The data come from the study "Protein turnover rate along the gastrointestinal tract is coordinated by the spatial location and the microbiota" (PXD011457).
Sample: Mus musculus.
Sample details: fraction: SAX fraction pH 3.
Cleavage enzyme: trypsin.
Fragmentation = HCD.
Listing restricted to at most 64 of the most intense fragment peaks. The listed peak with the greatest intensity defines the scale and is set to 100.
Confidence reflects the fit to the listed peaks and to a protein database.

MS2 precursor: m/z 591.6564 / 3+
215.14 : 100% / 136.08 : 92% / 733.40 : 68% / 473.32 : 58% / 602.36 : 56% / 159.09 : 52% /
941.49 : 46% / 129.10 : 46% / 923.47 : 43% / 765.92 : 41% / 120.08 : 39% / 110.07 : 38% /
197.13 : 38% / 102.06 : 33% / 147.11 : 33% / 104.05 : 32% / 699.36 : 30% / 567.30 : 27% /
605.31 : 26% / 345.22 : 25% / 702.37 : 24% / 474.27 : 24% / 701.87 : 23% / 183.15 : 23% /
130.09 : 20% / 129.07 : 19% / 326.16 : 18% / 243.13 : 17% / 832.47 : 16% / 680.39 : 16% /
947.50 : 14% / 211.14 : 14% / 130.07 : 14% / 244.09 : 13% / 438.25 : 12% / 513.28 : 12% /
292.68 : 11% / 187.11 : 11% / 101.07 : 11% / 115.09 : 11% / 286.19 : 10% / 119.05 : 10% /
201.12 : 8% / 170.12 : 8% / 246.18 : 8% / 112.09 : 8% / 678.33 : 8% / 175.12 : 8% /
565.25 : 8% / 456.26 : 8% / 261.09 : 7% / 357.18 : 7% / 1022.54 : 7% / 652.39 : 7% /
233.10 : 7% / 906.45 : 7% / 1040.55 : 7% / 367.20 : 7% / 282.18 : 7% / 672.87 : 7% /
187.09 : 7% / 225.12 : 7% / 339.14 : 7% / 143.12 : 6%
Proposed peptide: EIWRIQDVMEGLRK, 99%
PTMs: none; Calculated mass: 1771.9403 Da; Precursor mass error: +4.0 ppm; Protein: Pleckstrin homology domain-containing family A member 6 (Plekha6, Q7TQG1); Residues: 725-738; Species: Mus musculus; Measured neutral mass: 1771.947 Da; Residues whose order the peaks leave open: E1-I2, R4-Q6, G11-R13
Peak assignments: y1 at 147.11 | y4 at 473.32 | y5 at 602.36 | y6 at 733.40 | y6 2+ at 367.20 | y7 at 832.47 | y8 at 947.50 | y11 2+ at 672.87 | y12 2+ at 765.92 | b2 at 243.13 | b7 at 941.49 | b8 at 1040.55 | y1-H2O at 129.10 | y1-NH3 at 130.09 | y2-NH3 at 286.19 | y5-H2O 2+ at 292.68 | b2-H2O at 225.12 | b4-H2O at 567.30 | b5-H2O at 680.39 | b7-H2O at 923.47 | b8-H2O at 1022.54 | a1 at 102.06 | a2 at 215.14 | ME-CO internal at 233.10 | QD internal at 244.09 | ME internal at 261.09 | IQD internal at 357.18 | EGLR internal at 456.26 | RIQD internal at 513.28 | imm Q at 101.07 | imm M at 104.05 | imm R-NH3 at 112.09 | imm W at 159.09